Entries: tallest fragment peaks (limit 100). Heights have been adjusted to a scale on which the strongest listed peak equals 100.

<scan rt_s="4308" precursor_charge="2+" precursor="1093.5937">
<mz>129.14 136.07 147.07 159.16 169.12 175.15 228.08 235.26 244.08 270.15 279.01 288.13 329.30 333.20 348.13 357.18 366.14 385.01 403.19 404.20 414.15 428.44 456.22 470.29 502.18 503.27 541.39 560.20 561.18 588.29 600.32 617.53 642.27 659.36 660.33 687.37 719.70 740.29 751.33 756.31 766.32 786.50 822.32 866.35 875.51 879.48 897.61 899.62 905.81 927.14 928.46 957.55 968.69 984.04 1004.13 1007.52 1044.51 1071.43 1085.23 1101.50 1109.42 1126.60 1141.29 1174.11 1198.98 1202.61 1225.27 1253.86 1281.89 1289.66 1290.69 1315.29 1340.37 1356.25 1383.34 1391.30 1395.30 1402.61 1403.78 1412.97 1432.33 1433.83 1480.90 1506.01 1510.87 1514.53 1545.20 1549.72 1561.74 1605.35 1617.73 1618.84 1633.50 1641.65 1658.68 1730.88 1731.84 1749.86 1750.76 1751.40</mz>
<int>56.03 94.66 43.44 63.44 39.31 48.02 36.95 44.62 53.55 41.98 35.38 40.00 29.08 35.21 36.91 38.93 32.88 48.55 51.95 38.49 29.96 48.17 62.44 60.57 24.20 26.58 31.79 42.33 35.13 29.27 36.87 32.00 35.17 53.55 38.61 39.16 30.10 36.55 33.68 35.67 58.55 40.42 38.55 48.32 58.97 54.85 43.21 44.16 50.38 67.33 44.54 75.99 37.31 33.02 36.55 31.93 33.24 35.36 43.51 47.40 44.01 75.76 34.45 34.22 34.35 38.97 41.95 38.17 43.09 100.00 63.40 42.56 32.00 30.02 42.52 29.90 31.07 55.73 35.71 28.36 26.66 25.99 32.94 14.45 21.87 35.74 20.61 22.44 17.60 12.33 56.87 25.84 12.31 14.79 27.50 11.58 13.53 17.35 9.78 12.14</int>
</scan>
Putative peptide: LVSGVLGSALSTGSPSLSAVGNGR
Certainty: 99%
Mods: none | Calculated monoisotopic mass: 2185.1703 Da | Precursor error: +1.2 ppm | Intensity explained: 25% | Bonds covered: 12 of 23 | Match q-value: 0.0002 | Protein match: Lysine-specific demethylase 3B (Kdm3b, Q6ZPY7) | Protein positions: 702-725 | Species: Mus musculus
Matched peaks: 175.15 y1, 403.19 y4, 502.18 y5, 957.55 y10, 1044.51 y11, 1101.50 y12, 1202.61 y13, 1289.66 y14, 1402.61 y15, 1617.73 y18, 1730.88 y19, 357.18 b4, 456.22 b5, 897.61 b10, 766.32 b9-H2O, 879.48 b10-H2O, 329.30 a4 or y3-NH3, 1290.69 y14 13C, 1403.78 y15 13C, 1618.84 y18 13C, 1731.84 y19 13C

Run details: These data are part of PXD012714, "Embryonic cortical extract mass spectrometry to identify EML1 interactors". Derived from Mus musculus. Recorded for this sample: strain: Swiss; material: embryonic cerebral cortex lysate; time: embryonic day 13.5; extract: Strep-Tactin pull-down, on-bead tryptic digest. Enzymatic digestion was performed using trypsin. Acquisition details: instrument Orbitrap Fusion, fragmentation HCD. Expect fragment mass errors of up to 0.5 m/z.